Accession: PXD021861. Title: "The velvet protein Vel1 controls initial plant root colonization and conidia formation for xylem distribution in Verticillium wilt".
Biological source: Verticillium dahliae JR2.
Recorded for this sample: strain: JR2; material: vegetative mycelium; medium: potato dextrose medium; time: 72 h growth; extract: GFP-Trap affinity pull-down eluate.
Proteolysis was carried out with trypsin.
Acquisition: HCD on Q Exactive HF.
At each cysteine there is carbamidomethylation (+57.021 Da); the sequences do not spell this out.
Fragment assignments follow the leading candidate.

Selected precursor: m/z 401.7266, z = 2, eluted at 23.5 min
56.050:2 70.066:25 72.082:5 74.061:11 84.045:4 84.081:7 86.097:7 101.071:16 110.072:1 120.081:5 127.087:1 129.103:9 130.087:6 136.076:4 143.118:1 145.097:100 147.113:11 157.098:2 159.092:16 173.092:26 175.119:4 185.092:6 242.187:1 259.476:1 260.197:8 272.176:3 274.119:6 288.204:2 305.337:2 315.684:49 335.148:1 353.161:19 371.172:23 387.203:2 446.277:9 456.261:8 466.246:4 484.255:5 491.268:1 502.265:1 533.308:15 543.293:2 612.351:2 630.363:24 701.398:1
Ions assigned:
147.11: y1
260.20: y2
446.28: y3
533.31: y4
630.36: y5
315.68: y5^2+
701.40: y6
173.09: b2
129.10: y1-H2O
130.09: y1-NH3
242.19: y2-H2O
612.35: y5-H2O
74.06: a1
145.10: a2
157.10: PS-CO internal
185.09: PS internal
274.12: SW internal
353.16: PSW-H2O internal
371.17: PSW internal
387.20: SWL internal
484.26: PSWL internal
70.07: Imm-P
84.08: Imm-K-NH3
86.10: Imm-L/I
159.09: Imm-W
Best match: TAPSWLK (confidence 0.99)
Mods: none
Molecular formula: C38H59N9O10
Precursor mass error: +0.2 ppm
Explained intensity: 85%
Bond coverage: 6 of 6
Protein: Small ribosomal subunit protein uS15 N-terminal domain-containing protein (BJF96_g7501, A0A2J8EFI2)
Residues the ladder does not order: none